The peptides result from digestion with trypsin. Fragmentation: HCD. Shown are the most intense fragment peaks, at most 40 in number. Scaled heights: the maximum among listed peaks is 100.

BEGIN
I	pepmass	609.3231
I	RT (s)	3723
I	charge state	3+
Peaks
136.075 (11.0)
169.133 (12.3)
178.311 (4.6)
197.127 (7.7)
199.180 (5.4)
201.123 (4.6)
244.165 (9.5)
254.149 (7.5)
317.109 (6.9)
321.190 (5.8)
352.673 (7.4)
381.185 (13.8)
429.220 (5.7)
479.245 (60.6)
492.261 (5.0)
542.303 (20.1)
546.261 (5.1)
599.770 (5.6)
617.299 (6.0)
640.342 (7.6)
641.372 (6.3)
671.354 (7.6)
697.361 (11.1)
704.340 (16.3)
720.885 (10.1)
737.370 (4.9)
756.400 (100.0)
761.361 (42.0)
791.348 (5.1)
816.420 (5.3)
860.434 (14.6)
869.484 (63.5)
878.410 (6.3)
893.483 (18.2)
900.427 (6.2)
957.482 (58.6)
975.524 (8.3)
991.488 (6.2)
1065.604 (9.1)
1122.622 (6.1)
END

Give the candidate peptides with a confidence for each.
RTGNIVDIPVGPDM(+15.99)LGR (99%)

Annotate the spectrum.
internal PV-CO 169.133, internal PV 197.127, internal PVG 254.149, b6++ 321.190, y6++ 352.673, y7++ 381.185, b4 429.220, y9++ 479.245, y4 492.261, b5 542.303, y6-CH4SO 640.342, b6 641.372, y7-CH4SO 697.361, y6 704.340, b7 756.400, y7 761.361, y8 860.434, b8 869.484, y9-CH4SO 893.483, y9 957.482, b10 1065.604, b11 1122.622

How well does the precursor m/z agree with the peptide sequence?
The theoretical m/z is 609.3245, which gives an error of -2.3 ppm.

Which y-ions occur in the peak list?
y4, y6, y7, y8 and y9.

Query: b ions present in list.
b4, b5, b6, b7, b8, b10 and b11.

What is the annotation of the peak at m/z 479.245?
Peak at m/z 479.245, assigned y9++: the last 9 residues (PVGPDMLGR), charge 2+.